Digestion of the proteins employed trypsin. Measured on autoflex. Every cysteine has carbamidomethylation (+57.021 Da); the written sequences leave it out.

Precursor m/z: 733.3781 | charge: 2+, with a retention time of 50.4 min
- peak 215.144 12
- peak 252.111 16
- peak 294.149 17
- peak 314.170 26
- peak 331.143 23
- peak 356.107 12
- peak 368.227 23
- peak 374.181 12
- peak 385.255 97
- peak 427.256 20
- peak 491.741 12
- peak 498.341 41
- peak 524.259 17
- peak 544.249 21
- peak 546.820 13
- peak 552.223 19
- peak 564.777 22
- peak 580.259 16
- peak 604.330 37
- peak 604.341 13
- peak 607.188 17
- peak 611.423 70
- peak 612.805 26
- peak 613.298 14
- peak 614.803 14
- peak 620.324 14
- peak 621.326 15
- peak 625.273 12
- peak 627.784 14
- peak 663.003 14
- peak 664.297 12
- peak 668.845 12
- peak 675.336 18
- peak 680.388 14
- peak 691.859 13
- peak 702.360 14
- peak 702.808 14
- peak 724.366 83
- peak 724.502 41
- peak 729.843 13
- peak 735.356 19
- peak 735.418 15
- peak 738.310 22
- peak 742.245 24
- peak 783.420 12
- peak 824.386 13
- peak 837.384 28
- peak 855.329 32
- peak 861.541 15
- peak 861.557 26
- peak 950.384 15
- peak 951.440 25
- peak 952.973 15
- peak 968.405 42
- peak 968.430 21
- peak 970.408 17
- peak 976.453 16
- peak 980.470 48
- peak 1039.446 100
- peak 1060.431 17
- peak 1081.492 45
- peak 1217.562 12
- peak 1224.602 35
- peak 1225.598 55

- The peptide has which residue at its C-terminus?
  Residue: arginine (R).

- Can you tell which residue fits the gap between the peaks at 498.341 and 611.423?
  They sit 113.082 apart, and that matches leucine or isoleucine (L/I) (residue mass 113.084).

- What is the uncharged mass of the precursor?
  Neutral mass: 1464.742 Da; formula: (m/z − 1.00728) × 2.

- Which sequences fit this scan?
  EEDACHLIIPLR 99%

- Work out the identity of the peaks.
  385.255	y3
724.366	p-H2O^2
611.423	y5
1081.492	b9
968.405	b8
498.341	y4
724.502	y6
604.330	y10^2
855.329	b7
861.557	y7
742.245	b6
368.227	y3-NH3
546.820	y9^2
668.845	y11^2
356.107	b3-H2O

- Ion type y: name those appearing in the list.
  y3, y4, y5, y6, y7, y9, y10 and y11.

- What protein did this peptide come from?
  TBC1 domain family member 9B (TBC1D9B, Q66K14), residues 336 to 347.